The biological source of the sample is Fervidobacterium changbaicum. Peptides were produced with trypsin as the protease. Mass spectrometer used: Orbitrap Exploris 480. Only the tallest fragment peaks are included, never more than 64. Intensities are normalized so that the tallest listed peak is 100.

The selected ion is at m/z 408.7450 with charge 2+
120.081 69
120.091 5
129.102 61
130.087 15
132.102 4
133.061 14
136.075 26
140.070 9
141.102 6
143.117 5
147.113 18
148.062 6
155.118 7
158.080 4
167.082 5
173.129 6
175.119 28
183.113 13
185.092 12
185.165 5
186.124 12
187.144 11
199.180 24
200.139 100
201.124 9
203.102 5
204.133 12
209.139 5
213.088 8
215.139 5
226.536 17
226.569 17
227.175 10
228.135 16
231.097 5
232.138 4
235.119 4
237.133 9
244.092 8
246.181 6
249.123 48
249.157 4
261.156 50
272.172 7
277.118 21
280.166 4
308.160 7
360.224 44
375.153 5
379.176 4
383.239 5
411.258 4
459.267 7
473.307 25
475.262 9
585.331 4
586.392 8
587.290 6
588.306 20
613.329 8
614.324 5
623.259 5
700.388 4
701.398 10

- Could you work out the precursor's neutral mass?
  815.475 Da, found by subtracting 1.00728 from the m/z and multiplying the difference by 2.

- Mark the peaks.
  y1-H2O 129.10
y1-NH3 130.09
y1 147.11
y2-H2O 186.12
a2 203.10
y2 204.13
b2-H2O 213.09
b2 231.10
y3 261.16
y4 360.22
y5 473.31
y6 586.39

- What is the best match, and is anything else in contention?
  - ETIIVGGK	very high, 99%

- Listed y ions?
  y1, y2, y3, y4, y5 and y6.

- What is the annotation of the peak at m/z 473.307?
  The peak at m/z 473.307 comes from y5, that is, the last 5 residues (IVGGK), charge 1+.

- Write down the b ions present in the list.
  b2.